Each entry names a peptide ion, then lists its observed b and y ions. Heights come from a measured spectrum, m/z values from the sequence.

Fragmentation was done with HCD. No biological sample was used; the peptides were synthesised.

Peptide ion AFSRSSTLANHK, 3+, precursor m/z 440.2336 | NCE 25
147.113	9	y1
219.113	9	b2
284.172	3	y2
291.672	5	y5++
398.215	10	y3
469.252	31	y4
550.794	100	y10++
582.336	15	y5
624.328	46	y11++
636.310	5	b6
737.358	17	b7

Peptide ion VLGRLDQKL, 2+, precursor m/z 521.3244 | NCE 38
132.102	6	y1
213.160	10	b2
260.197	20	y2
270.181	3	b3
270.187	3	b5++
388.255	2	y3
415.248	4	y7++
426.282	11	b4
455.777	1	b8++
471.790	5	y8++
539.366	2	b5
654.393	100	b6
782.452	33	b7
829.489	39	y7
910.547	6	b8
942.573	24	y8

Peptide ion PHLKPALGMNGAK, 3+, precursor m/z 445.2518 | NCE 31
147.113	100	y1
218.150	10	y2
235.119	80	b2
275.171	10	y3
322.698	7	b6++
345.684	5	y7++
348.203	8	b3
379.240	8	b7++
389.214	22	y4
429.729	19	y9++
520.255	7	y5
577.276	100	y6
618.848	28	y12++
690.360	45	y7
761.397	21	y8
858.450	64	y9

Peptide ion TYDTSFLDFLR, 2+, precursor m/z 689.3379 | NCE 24
175.119	5	y1
265.118	36	b2
288.203	3	y2
380.145	26	b3
435.271	9	y3
449.245	1	y7++
481.193	10	b4
499.769	2	y8++
550.298	18	y4
557.282	2	y9++
568.225	8	b5
638.814	5	y10++
663.382	39	y5
715.293	6	b6
810.451	47	y6
828.377	2	b7
897.483	37	y7
943.404	2	b8
998.531	33	y8
1090.473	1	b9
1113.557	100	y9
1203.557	1	b10
1276.621	3	y10

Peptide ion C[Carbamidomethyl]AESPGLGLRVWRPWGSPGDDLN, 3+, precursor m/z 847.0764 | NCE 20
133.061	60	y1
232.075	85	b2
246.145	11	y2
361.118	65	b3
361.172	3	y3
448.150	44	b4
630.273	17	y6
715.308	5	b7
741.885	8	b13++
912.961	11	y16++
955.478	28	b17++
969.503	3	y17++
998.013	7	y18++
1032.515	9	b19++
1041.515	3	b10
1046.540	100	y19++
1090.056	70	y20++
1147.542	73	b21++
1154.577	84	y21++
1190.096	7	y22++
1204.084	68	b22++

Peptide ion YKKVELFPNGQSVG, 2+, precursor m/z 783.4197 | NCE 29
175.108	12	y2
262.140	9	y3
292.166	27	b2
420.261	9	b3
519.329	15	b4
648.372	18	b5
652.854	21	b11++
658.315	93	y7
696.370	26	b12++
745.904	29	b13++
761.456	43	b6
805.384	36	y8
908.524	100	b7
1119.620	11	b9
1274.674	11	y12
1304.700	17	b11

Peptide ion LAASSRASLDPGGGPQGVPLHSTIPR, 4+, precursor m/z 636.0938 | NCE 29
175.119	3	y1
185.128	40	b2
256.166	5	b3
272.172	9	y2
329.188	2	b7++
343.198	1	b4
355.701	10	y6++
372.704	1	b8++
429.246	3	b9++
434.582	20	y12+++
453.589	5	y13+++
460.769	28	y8++
486.303	3	y4
486.759	10	b10++
510.303	3	y9++
523.955	100	y16+++
538.814	9	y10++
562.297	8	y17+++
563.796	2	b12++
573.336	12	y5
592.307	3	b13++
602.844	2	y11++
620.818	4	b14++
651.370	20	y12++
679.881	8	y13++
708.391	12	y14++
710.394	7	y6
733.726	4	y22+++
736.902	20	y15++
744.400	7	b8
757.401	4	b24+++
761.884	3	b17++
762.737	13	y23+++
785.428	59	y16++
786.416	69	y24+++
810.095	26	y25+++
811.418	4	b18++
842.942	4	y17++
857.484	8	b9
920.531	43	y8
972.511	51	b10
1076.621	5	y10
1183.607	2	b13
1240.628	3	b14

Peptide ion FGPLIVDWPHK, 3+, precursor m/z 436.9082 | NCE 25
147.113	11	y1
191.116	7	y3++
205.097	60	b2
284.156	32	y4++
284.172	24	y2
302.150	13	b3
341.669	6	y5++
381.224	85	y3
391.203	17	y6++
415.234	30	b4
447.745	17	y7++
504.287	15	y8++
528.318	37	b5
552.814	100	y9++
567.304	47	y4
581.324	70	y10++
627.386	3	b6
682.331	73	y5
742.413	5	b7
781.399	81	y6
894.483	52	y7
928.493	1	b8
1007.567	14	y8